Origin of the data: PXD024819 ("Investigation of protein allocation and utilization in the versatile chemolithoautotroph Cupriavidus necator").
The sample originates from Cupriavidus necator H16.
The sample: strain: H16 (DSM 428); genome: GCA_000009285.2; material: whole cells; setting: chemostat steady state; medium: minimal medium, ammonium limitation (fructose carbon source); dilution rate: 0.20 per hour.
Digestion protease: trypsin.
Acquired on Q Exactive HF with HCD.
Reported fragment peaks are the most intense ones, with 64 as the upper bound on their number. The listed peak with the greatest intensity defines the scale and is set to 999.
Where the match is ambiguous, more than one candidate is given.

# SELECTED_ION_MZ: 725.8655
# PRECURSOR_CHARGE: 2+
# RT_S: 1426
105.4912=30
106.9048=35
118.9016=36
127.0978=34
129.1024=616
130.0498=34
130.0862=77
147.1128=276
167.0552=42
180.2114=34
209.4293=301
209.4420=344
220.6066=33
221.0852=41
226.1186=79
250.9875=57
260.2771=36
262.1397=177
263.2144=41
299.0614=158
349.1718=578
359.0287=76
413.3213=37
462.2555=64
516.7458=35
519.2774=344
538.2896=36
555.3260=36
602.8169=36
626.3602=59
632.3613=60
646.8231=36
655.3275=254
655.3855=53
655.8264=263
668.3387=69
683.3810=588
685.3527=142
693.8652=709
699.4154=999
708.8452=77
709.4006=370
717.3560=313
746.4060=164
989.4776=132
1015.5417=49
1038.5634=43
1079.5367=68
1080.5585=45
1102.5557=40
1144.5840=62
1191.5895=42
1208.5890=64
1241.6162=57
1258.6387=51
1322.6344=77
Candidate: KNEM[Oxidation]SVNIGISDK
Assignment confidence: confident
Formula: C59H103N17O23S
Theoretical neutral mass: 1449.7133 Da
Cleavages seen: 10 of 12
Protein: DNA starvation/stationary phase protection protein (H16_A3108, Q0K738)
Neutral mass: 1449.716 Da
Ions assigned:
ion	m/z
y1-H2O	129.1024
y1-NH3	130.0862
y1	147.1128
b2-NH3	226.1186
y2	262.1397
y3	349.1718
y4	462.2555
y5	519.2774
y6	632.3613
precursor-CH4SO²⁺	693.8652
precursor-NH3²⁺	717.3560
y7	746.4060
b9	989.4776
y10-CH4SO	1015.5417
b10-CH4SO	1038.5634
y10	1079.5367
b10	1102.5557
y11-CH4SO	1144.5840
y11	1208.5890
y12	1322.6344